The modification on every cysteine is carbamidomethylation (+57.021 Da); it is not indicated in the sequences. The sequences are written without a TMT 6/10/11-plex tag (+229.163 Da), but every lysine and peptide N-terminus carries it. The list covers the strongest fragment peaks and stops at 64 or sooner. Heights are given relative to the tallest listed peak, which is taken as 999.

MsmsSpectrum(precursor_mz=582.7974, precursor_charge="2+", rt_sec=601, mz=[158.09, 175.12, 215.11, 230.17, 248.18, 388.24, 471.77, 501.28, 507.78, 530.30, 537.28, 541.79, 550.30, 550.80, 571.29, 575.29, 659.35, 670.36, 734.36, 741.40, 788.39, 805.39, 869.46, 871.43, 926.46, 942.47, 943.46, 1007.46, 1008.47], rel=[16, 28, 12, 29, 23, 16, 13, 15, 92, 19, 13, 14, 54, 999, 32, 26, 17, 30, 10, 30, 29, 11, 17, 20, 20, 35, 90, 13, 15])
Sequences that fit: {"M(+15.99)EEVAQGR": "90%"}
Modifications: oxidation on M1; Chemical formula: C44[13C]4H82N13[15N]O17S; Precursor error: -0.4 ppm; Share of listed intensity explained: 74%; Cleavages seen: 6 of 7; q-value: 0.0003; Protein: Serine protease SPPA, chloroplastic (SPPA, Q9C9C0); Position in protein: 556-563; Taxon: Arabidopsis thaliana; Measured neutral mass: 1163.580 Da
Explained peaks: y1 (175.12) | y5 (530.30) | y6 (659.35) | y7 (788.39) | b4 (734.36) | b5 (805.39) | y1-NH3 (158.09) | y2-NH3 (215.11) | b3-CH4SO (571.29) | b4-CH4SO (670.36) | b5-CH4SO (741.40) | b6-CH4SO (869.46) | p-CH4SO++ (550.80) | intact tag (230.17)

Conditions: The biological material was derived from Arabidopsis thaliana. Conditions of this sample: material: seedling. Proteins were digested with trypsin. Tandem mass spectra were obtained on Q Exactive by means of HCD fragmentation.